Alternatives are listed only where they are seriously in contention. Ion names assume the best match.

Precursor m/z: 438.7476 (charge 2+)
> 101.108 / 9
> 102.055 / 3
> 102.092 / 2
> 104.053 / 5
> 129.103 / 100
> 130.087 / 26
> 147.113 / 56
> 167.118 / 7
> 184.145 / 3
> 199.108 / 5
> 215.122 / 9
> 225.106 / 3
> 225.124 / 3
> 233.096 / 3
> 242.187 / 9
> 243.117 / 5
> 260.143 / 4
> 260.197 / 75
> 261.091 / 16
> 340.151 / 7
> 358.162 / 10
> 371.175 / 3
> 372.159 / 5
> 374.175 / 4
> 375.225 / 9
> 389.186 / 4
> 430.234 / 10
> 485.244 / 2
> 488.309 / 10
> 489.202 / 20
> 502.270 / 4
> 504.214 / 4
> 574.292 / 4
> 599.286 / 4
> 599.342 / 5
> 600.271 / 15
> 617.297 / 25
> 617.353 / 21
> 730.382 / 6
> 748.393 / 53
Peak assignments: y1 +K at 147.113 | y2 +L at 260.197 | y3 +D at 375.225 | y4 +L at 488.309 | y5 +E at 617.353 | y6 +M at 748.393 | b2 +KM at 260.143 | b3 +E at 389.186 | b4 +L at 502.270 | b5 +D at 617.297 | b6 +L at 730.382 | y1-H2O at 129.103 | y1-NH3 at 130.087 | y2-H2O at 242.187 | y5-H2O at 599.342 | b2-NH3 at 243.117 | b3-H2O at 371.175 | b3-NH3 at 372.159 | b4-NH3 at 485.244 | b5-H2O at 599.286 | b5-NH3 at 600.271 | a1 at 101.108 | precursor-NH3^2+ at 430.234 | internal ME-CO at 233.096 | internal ME at 261.091 | internal ELD-H2O at 340.151 | internal ELD at 358.162 | internal MEL at 374.175 | internal MELD at 489.202 | Imm-E at 102.055 | Imm-M at 104.053
Sequences that fit: {"KMELDLK": "confident"}
Chemical formula: C38H69N9O12S
Theoretical neutral mass: 875.4786 Da
Explained intensity: 93%
Bonds covered: 6 of 6
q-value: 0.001
Protein: Myosin-9 isoform X1 (myh9b, A0AC58J082)
Neutral mass: 875.481 Da
Order not fixed by the main ion series: none

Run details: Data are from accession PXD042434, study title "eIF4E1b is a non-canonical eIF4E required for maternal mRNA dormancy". Species sampled: Danio rerio. The protease here was trypsin. Fragmentation mode: HCD.